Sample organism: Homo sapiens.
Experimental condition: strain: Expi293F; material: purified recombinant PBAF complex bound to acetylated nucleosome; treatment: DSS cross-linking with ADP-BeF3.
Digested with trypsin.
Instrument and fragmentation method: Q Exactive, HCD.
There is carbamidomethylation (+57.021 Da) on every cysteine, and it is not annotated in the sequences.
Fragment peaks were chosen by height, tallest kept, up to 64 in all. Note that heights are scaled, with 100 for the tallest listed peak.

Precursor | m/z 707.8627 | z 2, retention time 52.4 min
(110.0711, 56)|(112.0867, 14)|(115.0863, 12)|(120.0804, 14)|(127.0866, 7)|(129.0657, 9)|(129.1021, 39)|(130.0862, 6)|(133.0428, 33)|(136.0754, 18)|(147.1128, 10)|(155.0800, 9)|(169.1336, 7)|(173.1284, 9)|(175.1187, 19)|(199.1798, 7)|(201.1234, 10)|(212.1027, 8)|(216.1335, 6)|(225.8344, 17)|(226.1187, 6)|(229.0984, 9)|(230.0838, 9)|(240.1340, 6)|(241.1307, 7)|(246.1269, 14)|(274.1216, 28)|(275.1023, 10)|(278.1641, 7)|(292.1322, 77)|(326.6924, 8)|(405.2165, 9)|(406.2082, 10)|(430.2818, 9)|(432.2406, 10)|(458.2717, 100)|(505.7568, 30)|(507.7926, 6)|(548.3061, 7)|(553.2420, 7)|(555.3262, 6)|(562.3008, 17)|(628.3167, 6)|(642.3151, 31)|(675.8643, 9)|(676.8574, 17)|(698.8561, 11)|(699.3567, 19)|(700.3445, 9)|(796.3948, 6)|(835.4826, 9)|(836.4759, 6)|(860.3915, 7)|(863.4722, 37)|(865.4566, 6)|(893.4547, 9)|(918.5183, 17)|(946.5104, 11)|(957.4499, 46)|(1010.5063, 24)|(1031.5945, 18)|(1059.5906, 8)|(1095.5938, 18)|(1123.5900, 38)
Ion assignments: b4 at 458.2717 | y2 at 292.1322 | y8 at 957.4499 | b10 at 1123.5900 | b8 at 863.4722 | Imm-C(cam) at 133.0428 | b11^2+ at 642.3151 | b9^2+ at 505.7568 | y2-18 at 274.1216 | b9 at 1010.5063 | a10 at 1095.5938 | b10^2+ at 562.3008 | Imm-R-17 at 112.0867 | b9-64 at 946.5104 | prec-18^2+ at 698.8561 | b8^2+ at 432.2406 | internal-PPPN at 406.2082 | b2 at 201.1234 | a8 at 835.4826 | a2 at 173.1284 | prec-64^2+ at 675.8643 | y8-64 at 893.4547 | y3 at 405.2165 | b10-64 at 1059.5906 | b6^2+ at 326.6924 | internal-PN at 212.1027 | y7 at 860.3915 | internal-PPPNM[Oxidation] at 553.2420 | b5 at 555.3262
Matches:
- LSTRPPPNM[Oxidation]ICL (prob. 0.99)
Formula: C60H103N17O18S2
Share of listed intensity explained: 60%
Specificity: one end was not made by the enzyme